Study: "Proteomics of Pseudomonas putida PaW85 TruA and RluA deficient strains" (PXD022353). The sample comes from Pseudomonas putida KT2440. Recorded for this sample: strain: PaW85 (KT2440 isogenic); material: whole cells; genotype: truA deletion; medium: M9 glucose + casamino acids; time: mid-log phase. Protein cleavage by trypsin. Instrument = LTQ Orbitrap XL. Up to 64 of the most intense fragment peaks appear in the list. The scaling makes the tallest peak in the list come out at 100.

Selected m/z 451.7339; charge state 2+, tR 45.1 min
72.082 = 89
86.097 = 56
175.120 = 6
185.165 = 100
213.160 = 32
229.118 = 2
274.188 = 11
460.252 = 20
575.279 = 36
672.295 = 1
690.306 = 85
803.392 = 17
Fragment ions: y1 = 175.120; y2 = 274.188; y4 = 460.252; y5 = 575.279; y6 = 690.306; y7 = 803.392; b2 = 213.160; y6-H2O = 672.295; a2 = 185.165; internal LD = 229.118; V immonium = 72.082; L/I immonium = 86.097
Best candidate: VLDN(+0.98)GEVR [high, 99%]
Elemental formula: C37H63N11O15; Bonds covered: 6 of 7; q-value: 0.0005